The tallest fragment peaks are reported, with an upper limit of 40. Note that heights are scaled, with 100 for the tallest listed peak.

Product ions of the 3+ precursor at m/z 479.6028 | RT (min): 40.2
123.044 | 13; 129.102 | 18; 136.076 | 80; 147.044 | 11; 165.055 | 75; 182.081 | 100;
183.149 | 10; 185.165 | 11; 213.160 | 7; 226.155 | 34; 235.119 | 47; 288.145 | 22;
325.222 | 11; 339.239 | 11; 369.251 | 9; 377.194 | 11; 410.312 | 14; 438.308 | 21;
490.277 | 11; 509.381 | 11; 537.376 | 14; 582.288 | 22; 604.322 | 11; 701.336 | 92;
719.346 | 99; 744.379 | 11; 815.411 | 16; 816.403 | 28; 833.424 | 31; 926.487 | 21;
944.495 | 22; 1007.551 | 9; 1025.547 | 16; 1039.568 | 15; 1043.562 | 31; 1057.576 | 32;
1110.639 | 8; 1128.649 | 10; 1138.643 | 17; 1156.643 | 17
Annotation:
- y1 +Y, 182.081
- b2 +HP, 235.119
- b4 +AA, 377.194
- b5 +I, 490.277
- b6 +N, 604.322
- b7 +D, 719.346
- b8 +P, 816.403
- b9 +K, 944.495
- b10 +I, 1057.576
- b11 +V, 1156.643
- b3-H2O, 288.145
- b7-H2O, 701.336
- b9-H2O, 926.487
- b10-H2O, 1039.568
- b11-H2O, 1138.643
- a11, 1128.649
- internal-IV-CO, 185.165
- internal-IV, 213.160
- internal-PK, 226.155
- internal-PKI, 339.239
- internal-PKIV, 438.308
- internal-PKIVV, 537.376
- internal-PAAIND, 582.288
- imm Y, 136.076
First choice: HPAAINDPKIVVY (very high, 99%)
Calculated mass: 1435.7823 Da; Share of listed intensity explained: 72%; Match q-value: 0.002; Protein's organism: Homo sapiens; Precursor neutral mass: 1435.787 Da; Order not shown by the fragments: H1-P2

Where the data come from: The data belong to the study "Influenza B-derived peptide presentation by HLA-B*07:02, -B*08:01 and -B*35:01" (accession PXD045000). The sample was prepared from Homo sapiens. The sample: strain: C1R.B*35:01; material: B-lymphoblastoid cells; genotype: transfected with HLA-B*35:01; treatment: uninfected; extract: HLA class I peptides immunopurified with W6/32 antibody; fraction: pool 8. The peptides under study were measured in the absence of a protease digestion step. Source instrument: Q Exactive.